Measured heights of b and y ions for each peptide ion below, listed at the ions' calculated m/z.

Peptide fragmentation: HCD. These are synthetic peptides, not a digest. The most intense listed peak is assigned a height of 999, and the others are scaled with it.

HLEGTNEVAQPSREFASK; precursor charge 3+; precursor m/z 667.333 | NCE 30
147.113; 170 = y1
234.145; 250 = y2
251.150; 529 = b2
305.182; 50 = y3
380.193; 70 = b3
391.177; 200 = b7^2
440.712; 120 = b8^2
452.250; 70 = y4
461.243; 140 = y8^2
476.230; 40 = b9^2
538.262; 60 = b5
560.791; 60 = y10^2
610.325; 120 = y11^2
652.305; 180 = b6
731.868; 80 = y13^2
774.874; 120 = b14^2
781.348; 629 = b7
810.902; 280 = y15^2
848.408; 100 = b15^2
875.424; 999 = y16^2
880.416; 190 = b8
883.926; 170 = b16^2
921.479; 899 = y8
927.442; 130 = b17^2
931.966; 370 = y17^2
951.453; 200 = b9
1049.537; 160 = y9
1120.575; 320 = y10

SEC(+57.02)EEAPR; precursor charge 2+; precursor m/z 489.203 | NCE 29
175.119; 60 = y1
217.082; 340 = b2
272.172; 240 = y2
343.209; 270 = y3
377.113; 90 = b3
381.166; 420 = y6^2
445.687; 10 = y7^2
472.251; 410 = y4
506.155; 20 = b4
601.294; 450 = y5
761.325; 999 = y6
890.367; 10 = y7

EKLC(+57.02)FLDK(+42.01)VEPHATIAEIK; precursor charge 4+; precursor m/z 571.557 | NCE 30
147.113; 190 = y1
258.145; 60 = b2
260.197; 360 = y2
371.229; 70 = b3
389.239; 20 = y3
441.756; 230 = y8^2
459.929; 70 = y12^3
460.277; 100 = y4
490.282; 749 = y9^2
498.272; 100 = y13^3
531.260; 80 = b4
535.966; 60 = y14^3
538.776; 20 = b8^2
554.803; 140 = y10^2
573.361; 20 = y5
604.338; 350 = y11^2
632.329; 90 = b16^3
638.333; 10 = y16^3
674.408; 100 = y6
678.328; 230 = b5
689.390; 410 = y12^2
745.445; 200 = y7
746.904; 999 = y13^2
791.412; 40 = b6
803.446; 180 = y14^2
876.980; 40 = y15^2
882.504; 60 = y8
906.439; 110 = b7
979.557; 410 = y9
1076.544; 20 = b8
1108.600; 100 = y10
1207.668; 70 = y11

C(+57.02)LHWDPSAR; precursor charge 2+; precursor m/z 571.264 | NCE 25
175.119; 50 = y1
274.122; 70 = b2
411.181; 360 = b3
430.241; 999 = y4
434.707; 989 = y7^2
491.249; 40 = y8^2
545.268; 190 = y5
597.260; 70 = b4
712.287; 679 = b5
731.347; 450 = y6
868.406; 250 = y7
967.409; 20 = b8

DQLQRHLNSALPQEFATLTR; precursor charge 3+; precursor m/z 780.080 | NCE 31
175.119; 40 = y1
244.093; 80 = b2
276.167; 20 = y2
357.177; 20 = b3
389.251; 30 = y3
389.701; 60 = b6^2
446.243; 60 = b7^2
490.298; 50 = y4
503.265; 250 = b8^2
531.783; 410 = y9^2
546.781; 310 = b9^2
561.336; 80 = y5
582.299; 500 = b10^2
588.325; 40 = y10^2
638.841; 220 = b11^2
641.337; 30 = b5
708.404; 160 = y6
751.397; 20 = b13^2
778.395; 70 = b6
815.918; 20 = b14^2
837.446; 220 = y7
891.480; 50 = b7
965.505; 120 = y8
991.532; 20 = y17^2
1048.074; 30 = y18^2
1062.558; 999 = y9
1092.554; 10 = b9
1163.592; 80 = b10
1175.642; 70 = y10
1246.679; 30 = y11
1276.676; 230 = b11
1333.711; 20 = y12
1447.754; 20 = y13

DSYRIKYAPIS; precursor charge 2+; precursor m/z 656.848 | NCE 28
203.066; 34 = b2
219.134; 46 = y2
316.187; 861 = y3
387.224; 172 = y4
499.259; 138 = b8^2
522.231; 69 = b4
547.785; 448 = b9^2
550.287; 23 = y5
555.819; 57 = y9^2
599.335; 276 = y10^2
604.327; 999 = b10^2
635.315; 92 = b5
678.382; 23 = y6
763.410; 126 = b6
926.473; 115 = b7
997.510; 597 = b8

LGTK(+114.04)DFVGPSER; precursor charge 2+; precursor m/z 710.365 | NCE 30
171.113; 20 = b2
175.119; 90 = y1
272.160; 20 = b3
304.162; 20 = y2
391.194; 10 = y3
488.246; 200 = y4
514.298; 70 = b4
545.268; 999 = y5
574.788; 130 = y9^2
625.312; 210 = y10^2
629.325; 80 = b5
644.336; 380 = y6
653.823; 160 = y11^2
776.394; 60 = b6
791.405; 390 = y7
875.462; 170 = b7
906.432; 589 = y8
932.484; 30 = b8
1148.569; 110 = y9
1249.617; 20 = y10
1306.639; 40 = y11

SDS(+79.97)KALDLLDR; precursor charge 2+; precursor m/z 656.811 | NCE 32
175.119; 260 = y1
203.066; 40 = b2
290.146; 60 = y2
403.230; 80 = y3
472.282; 170 = y8^2
498.160; 20 = b4
516.314; 340 = y4
555.781; 50 = y9^2
569.197; 40 = b5
631.341; 400 = y5
744.425; 759 = y6
797.308; 20 = b7
815.462; 999 = y7
943.557; 130 = y8

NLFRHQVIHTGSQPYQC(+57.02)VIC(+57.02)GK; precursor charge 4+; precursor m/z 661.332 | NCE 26
147.113; 70 = y1
204.134; 50 = y2
228.134; 100 = b2
364.165; 120 = y3
368.678; 40 = y6^2
398.714; 20 = b6^2
432.707; 30 = y7^2
477.249; 210 = y4
506.936; 310 = b13^3
539.287; 60 = b14^3
562.765; 160 = y9^2
576.317; 160 = y5
583.280; 60 = y15^3
616.303; 50 = y16^3
636.327; 60 = b16^3
652.355; 50 = b11^2
658.989; 60 = y17^3
670.310; 30 = y11^2
689.671; 140 = b17^3
695.871; 40 = b12^2
698.821; 30 = y12^2
704.675; 100 = y18^3
736.348; 350 = y6
749.345; 40 = y13^2
756.709; 330 = y19^3
759.900; 999 = b13^2
760.388; 579 = b19^3
805.732; 30 = y20^3
817.874; 20 = y14^2
832.739; 460 = b21^3
843.427; 70 = y21^3
864.407; 290 = y7
874.416; 60 = y15^2
889.958; 210 = b15^2
953.987; 70 = b16^2
1027.470; 40 = y8
1034.003; 40 = b17^2
1124.523; 40 = y9